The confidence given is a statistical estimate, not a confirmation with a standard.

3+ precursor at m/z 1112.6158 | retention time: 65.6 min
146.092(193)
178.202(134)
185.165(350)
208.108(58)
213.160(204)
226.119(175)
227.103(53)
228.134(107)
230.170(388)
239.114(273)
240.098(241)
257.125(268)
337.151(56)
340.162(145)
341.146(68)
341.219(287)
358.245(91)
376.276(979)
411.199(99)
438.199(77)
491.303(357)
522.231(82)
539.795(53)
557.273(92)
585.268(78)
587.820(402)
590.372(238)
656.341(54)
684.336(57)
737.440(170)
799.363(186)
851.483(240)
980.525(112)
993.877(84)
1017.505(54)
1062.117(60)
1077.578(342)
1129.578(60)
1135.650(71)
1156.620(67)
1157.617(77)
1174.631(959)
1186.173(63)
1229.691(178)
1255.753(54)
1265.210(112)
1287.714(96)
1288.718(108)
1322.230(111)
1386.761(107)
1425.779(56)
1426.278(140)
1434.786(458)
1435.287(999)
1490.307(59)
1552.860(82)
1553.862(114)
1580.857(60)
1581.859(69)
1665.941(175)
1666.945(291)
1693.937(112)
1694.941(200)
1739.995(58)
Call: LVQQPQNASTFINRPALGILPPENFVDK[+229.1629]
ID confidence: 90%
PTMs: a TMT 6/10/11-plex tag on K28; Calculated mass: 3334.8241 Da; Precursor mass error: +0.5 ppm; Share of listed intensity explained: 57%; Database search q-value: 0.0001; From protein: 4-aminobutyrate aminotransferase, mitochondrial (Abat, P61922); Protein positions: 115-142; Organism: Mus musculus; Precursor neutral mass: 3334.826 Da; Order not fixed by the main ion series: L1-V2, Q4-I19
Fragment assignments:
185.165: a2
213.160: b2
226.119: int QP
227.103: int PE
228.134: int VQ
230.170: tag ion
257.125: int QQ
340.162: int PQN
341.146: int PEN
341.219: b3
376.276: y1
411.199: int PQNA
438.199: int PPEN
491.303: y2
585.268: int PPENF
587.820: y8 2+
590.372: y3
684.336: int PPENFV
737.440: y4
851.483: y5
980.525: y6
1077.578: y7
1156.620: y8-H2O
1157.617: y8-H2O isotope
1174.631: y8
1287.714: y9
1288.718: y9 isotope
1425.779: y24-NH3 2+
1426.278: y24-NH3 2+ isotope

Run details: Source species: Mus musculus. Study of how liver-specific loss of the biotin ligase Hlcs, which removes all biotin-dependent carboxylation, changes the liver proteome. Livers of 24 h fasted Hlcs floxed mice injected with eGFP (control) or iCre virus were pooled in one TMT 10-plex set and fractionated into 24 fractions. Conditions of this sample: run type: fraction series; material: liver; genotype: Hlcs floxed; time: 24 h fasted; tmt mix: eGFP-injected control and iCre-injected Hlcs liver knockout; fraction: 6. Proteins were subjected to digestion with trypsin. The mass spectrometer used was Orbitrap Fusion Lumos, with HCD as the fragmentation method.